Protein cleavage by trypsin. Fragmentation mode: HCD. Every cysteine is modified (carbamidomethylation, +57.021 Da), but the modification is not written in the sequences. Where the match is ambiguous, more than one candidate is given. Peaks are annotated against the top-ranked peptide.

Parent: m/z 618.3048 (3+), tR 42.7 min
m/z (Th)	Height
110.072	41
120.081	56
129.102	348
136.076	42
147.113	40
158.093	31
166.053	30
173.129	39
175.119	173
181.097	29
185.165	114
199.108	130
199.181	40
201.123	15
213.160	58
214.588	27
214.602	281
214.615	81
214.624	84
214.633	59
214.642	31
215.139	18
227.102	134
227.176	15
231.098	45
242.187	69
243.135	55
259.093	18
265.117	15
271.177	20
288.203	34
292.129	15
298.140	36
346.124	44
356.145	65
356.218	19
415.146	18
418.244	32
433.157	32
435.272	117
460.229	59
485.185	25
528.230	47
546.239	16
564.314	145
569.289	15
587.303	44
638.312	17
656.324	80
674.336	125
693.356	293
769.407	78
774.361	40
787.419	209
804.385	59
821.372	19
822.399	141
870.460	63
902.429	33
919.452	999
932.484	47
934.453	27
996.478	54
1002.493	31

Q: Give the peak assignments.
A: y1 (175.12) | y2 (288.20) | y3 (435.27) | y4 (564.31) | y5 (693.36) | y6 (822.40) | y7 (919.45) | y7^2+ (460.23) | b2 (242.19) | b5 (587.30) | b6 (674.34) | b7 (787.42) | b8 (934.45) | y1-NH3 (158.09) | y2-NH3 (271.18) | y3-NH3 (418.24) | y6-H2O (804.39) | y7-NH3 (902.43) | y8-CH4SO (1002.49) | b5-H2O (569.29) | b6-H2O (656.32) | b7-H2O (769.41) | b8-CH4SO (870.46) | internal SL-CO (173.13) | internal PE-CO (199.11) | internal SL (201.12) | internal PE (227.10) | internal TE (231.10) | internal EE (259.09) | internal TED (346.12) | internal PEE (356.15) | internal TEDS (433.16) | internal PEEE (485.19) | imm(F) (120.08)

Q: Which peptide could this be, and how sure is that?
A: LKTEDSLM[+15.9949]PEEEFLR
Estimated confidence: near certain, 98%

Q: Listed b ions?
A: b2, b5, b6, b7 and b8.

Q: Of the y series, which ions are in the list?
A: y1, y2, y3, y4, y5, y6 and y7.

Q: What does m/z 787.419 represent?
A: m/z 787.419, ion b7, the first 7 residues (LKTEDSL), charge 1+.

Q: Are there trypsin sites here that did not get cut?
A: Yes; the enzyme missed 1, after K2.